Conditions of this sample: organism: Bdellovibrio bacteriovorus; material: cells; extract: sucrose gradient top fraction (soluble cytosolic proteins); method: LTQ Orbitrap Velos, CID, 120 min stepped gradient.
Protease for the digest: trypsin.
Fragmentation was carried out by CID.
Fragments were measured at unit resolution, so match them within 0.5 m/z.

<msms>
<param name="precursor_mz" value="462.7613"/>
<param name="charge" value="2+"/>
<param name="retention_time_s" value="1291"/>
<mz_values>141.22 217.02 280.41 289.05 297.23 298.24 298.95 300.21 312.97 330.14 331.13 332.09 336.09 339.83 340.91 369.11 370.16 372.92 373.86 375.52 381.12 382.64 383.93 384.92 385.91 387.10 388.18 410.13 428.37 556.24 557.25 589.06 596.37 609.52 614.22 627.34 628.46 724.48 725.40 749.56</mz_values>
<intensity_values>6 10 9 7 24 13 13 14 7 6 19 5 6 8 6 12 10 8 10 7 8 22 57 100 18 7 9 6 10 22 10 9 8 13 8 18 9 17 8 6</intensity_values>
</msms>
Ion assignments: 217.02 (y2-NH3) | 331.13 (y3) | 369.11 (b4) | 410.13 (y4-H2O) | 428.37 (y4) | 556.24 (y5) | 557.25 (y5 M+1) | 627.34 (y6) | 628.46 (y6 M+1) | 724.48 (y7) | 725.40 (y7 M+1)
Peptide candidates:
#1 EAPAKPPSK	high, 99%
Precursor mass error: +0.4 ppm
Intensity explained: 25%
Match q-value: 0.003
Protein: Pilus assembly protein (B9G79_17715, A0A1Z3NCW1)
Location: 266-274
Neutral mass: 923.508 Da
Stretches of unproven order: E1-A2, P7-K9